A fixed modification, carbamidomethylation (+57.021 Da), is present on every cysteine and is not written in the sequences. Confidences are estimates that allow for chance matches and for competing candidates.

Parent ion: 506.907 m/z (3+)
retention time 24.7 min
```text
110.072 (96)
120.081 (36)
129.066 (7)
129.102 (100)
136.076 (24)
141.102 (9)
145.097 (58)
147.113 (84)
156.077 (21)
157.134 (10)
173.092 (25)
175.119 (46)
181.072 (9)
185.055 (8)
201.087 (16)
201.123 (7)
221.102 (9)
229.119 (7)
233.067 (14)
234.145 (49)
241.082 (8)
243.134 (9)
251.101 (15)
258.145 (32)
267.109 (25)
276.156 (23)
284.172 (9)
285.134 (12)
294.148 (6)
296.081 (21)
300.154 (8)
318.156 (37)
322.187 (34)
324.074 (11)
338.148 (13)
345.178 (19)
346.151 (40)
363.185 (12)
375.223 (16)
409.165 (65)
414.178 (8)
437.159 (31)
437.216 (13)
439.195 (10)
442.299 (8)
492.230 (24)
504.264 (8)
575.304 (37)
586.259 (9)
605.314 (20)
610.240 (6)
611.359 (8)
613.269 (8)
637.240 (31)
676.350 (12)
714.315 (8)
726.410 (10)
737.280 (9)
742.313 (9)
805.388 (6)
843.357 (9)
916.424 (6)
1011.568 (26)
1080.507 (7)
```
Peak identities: 147.113: y1+, 234.145: y2+, 363.185: y3+, 492.230: y4+, 605.314: y5+, 676.350: y6+, 805.388: y7+, 1080.507: y9+, 173.092: b2+, 439.195: b4+, 586.259: b5+, 714.315: b6+, 843.357: b7+, 129.102: y1-H2O+, 345.178: y3-H2O+, 916.424: y8-NH3+, 145.097: a2+, 338.148: internal AEH, 414.178: internal EHF, 110.072: imm. H, 120.081: imm. F
Best match: TAEHFQEAIEESK
Est. probability: 99%
Calculated monoisotopic mass: 1517.6998 Da; Bonds covered: 10 of 12; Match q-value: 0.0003; Residues whose order the peaks leave open: T1-A2, E3-H4

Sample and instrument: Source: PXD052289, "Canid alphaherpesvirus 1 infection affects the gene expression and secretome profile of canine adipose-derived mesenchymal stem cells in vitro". Source organism: Canis lupus familiaris. Conditions of this sample: material: secretome (conditioned medium) of adipose-derived mesenchymal stem cells; medium: DMEM low glucose. The digesting enzyme was trypsin. Data were collected on Q Exactive Plus.